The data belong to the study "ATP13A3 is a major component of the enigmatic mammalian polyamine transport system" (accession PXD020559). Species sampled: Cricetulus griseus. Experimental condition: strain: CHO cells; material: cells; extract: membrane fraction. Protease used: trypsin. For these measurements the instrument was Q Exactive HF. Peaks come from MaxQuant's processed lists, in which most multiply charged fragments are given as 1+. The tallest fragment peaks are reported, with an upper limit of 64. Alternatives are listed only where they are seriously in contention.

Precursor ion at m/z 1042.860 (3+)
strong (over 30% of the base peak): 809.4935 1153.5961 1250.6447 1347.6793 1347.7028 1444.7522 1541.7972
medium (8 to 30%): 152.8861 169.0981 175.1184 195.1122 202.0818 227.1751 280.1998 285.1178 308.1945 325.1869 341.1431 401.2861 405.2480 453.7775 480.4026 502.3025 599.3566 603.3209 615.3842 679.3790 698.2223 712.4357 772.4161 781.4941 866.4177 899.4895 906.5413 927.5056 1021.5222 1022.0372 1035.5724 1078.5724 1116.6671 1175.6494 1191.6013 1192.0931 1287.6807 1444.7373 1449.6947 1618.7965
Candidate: NSTAGSLNPENPVQVSMDHLTAAIYDLLR (90%)
Calculated mass: 3125.5452 Da
Backbone bonds with an ion: 9 of 28
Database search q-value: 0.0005
Peak labels: y(1)+ at 175.1184 | y(3)+ at 401.2861 | y(5)+ at 679.3790 | y(9)+ at 1035.5724 | y(14)+ at 1618.7965 | y(18)++ at 1021.5222 | y(19)++ at 1078.5724 | y(21)++ at 1191.6013 | b(2)+ at 202.0818 | b(3)-H2O+ at 285.1178 | y(21)++ isotope at 1192.0931